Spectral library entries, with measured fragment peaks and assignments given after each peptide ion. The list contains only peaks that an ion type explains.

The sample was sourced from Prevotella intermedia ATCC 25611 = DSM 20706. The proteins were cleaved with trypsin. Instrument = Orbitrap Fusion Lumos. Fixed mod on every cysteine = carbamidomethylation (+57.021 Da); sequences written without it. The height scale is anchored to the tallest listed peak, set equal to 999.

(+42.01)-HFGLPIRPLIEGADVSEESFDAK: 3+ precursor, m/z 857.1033
110.071 373 Imm-H
120.080 408 Imm-F
129.102 712 y1-H2O
130.086 300 y1-NH3
147.113 494 y1
152.082 999 a1
180.077 293 b1
200.139 123 y2-H2O
201.124 110 y2-NH3
217.081 151 internal SE
218.150 798 y2
235.107 113 internal SF
299.150 407 a2
309.135 367 b2-H2O
327.145 587 b2
333.177 346 y3
366.156 325 b3-H2O
384.168 373 b3
469.256 173 a4
479.240 129 b4-H2O
480.245 247 y4
497.251 285 b4
567.277 281 y5
696.316 192 y6
770.915 209 b14-H2O^2
779.920 199 b14^2
780.427 337 b14^2 13C
851.097 353 precursor-H2O^3
851.434 743 precursor-NH3^3
863.966 149 b16-H2O^2
912.394 311 y8
928.982 104 b17-NH3^2
929.485 194 b17-NH3^2 13C
993.007 126 b18-H2O^2
1011.471 178 y9
1037.028 760 y19^2
1122.085 893 y21^2
1195.618 361 y22^2
1254.550 137 y12
Certainty: probable, 85%